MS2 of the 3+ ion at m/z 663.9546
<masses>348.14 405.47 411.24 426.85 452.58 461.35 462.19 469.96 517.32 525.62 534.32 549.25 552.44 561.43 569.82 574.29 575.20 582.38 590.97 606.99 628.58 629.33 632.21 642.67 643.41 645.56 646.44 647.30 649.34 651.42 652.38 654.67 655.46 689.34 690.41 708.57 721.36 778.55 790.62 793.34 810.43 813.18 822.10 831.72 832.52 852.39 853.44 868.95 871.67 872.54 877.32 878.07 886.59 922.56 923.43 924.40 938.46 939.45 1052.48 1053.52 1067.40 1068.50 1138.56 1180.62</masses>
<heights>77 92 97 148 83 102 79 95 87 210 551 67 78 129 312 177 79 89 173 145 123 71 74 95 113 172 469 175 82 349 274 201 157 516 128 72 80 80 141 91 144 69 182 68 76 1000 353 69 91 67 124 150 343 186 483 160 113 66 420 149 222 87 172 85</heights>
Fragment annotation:
| m/z | ion |
|---|---|
| 411.24 | y3 +YTK |
| 574.29 | y4 +Y |
| 689.34 | y5 +D |
| 852.39 | y6 +Y |
| 426.85 | y6^2+ |
| 923.43 | y7 +A |
| 1052.48 | y8 +E |
| 1180.62 | y9 +Q |
| 590.97 | y9^2+ |
| 721.36 | y11^2+ +NF |
| 778.55 | y12^2+ +N |
| 822.10 | y13^2+ +S |
| 886.59 | y14^2+ +E |
| 348.14 | b3 +AFE |
| 549.25 | b5 +SN |
| 810.43 | b7 +NF |
| 938.46 | b8 +Q |
| 469.96 | b8^2+ |
| 1067.40 | b9 +E |
| 534.32 | b9^2+ |
| 1138.56 | b10 +A |
| 569.82 | b10^2+ |
| 651.42 | b11^2+ +Y |
| 790.62 | b13^2+ +DY |
| 922.56 | b15^2+ +YT |
| 793.34 | b7-NH3 |
| 575.20 | y4 iso1 |
| 690.41 | y5 iso1 |
| 853.44 | y6 iso1 |
| 924.40 | y7 iso1 |
| 939.45 | b8 iso1 |
| 1053.52 | y8 iso1 |
| 1068.50 | b9 iso1 |
ID: AFESNNFQEAYDYYTK
Confidence in the match: very strong, 99%
Modified residues: none; Chemical formula: C91H120N20O31; Neutral mass: 1988.842 Da

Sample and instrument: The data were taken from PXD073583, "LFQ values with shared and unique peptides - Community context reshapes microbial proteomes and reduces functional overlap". The sample: medium: YCFA medium. Digested with trypsin. Fragmentation by CID. Expect fragment mass errors of up to 0.5 m/z.